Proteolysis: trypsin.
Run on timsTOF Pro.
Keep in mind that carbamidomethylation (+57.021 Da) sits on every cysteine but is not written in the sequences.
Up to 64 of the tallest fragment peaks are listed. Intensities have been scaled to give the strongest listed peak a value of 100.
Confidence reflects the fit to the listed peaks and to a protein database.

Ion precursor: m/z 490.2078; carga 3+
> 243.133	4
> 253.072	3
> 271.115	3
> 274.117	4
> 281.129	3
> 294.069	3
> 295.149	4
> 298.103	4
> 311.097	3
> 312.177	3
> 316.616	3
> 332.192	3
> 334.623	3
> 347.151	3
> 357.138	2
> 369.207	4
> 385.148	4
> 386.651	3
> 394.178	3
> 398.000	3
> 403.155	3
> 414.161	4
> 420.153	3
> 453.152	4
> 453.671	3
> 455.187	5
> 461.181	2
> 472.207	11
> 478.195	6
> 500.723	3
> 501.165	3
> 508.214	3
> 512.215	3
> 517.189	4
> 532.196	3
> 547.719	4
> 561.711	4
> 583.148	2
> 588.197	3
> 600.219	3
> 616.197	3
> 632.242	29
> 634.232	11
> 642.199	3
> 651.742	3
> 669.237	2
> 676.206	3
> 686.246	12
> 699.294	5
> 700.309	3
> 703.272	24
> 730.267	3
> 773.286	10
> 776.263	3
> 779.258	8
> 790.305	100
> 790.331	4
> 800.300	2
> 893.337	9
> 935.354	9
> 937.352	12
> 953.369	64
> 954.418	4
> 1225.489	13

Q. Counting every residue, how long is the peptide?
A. It contains 11 residues.

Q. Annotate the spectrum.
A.
312.18	y2+ +HR
472.21	y3+ +C
632.24	y4+ +C
703.27	y5+ +A
790.31	y6+ +S
953.37	y7+ +Y
243.13	b2+ +IE
295.15	y2-NH3+
686.25	y5-NH3+
773.29	y6-NH3+
386.65	y6-H2O++
935.35	y7-H2O+
561.71	y8-NH3++
274.12	int. SW
508.21	int. WYSA

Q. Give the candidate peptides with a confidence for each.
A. IESWYSACCHR
Chance of being right: 99%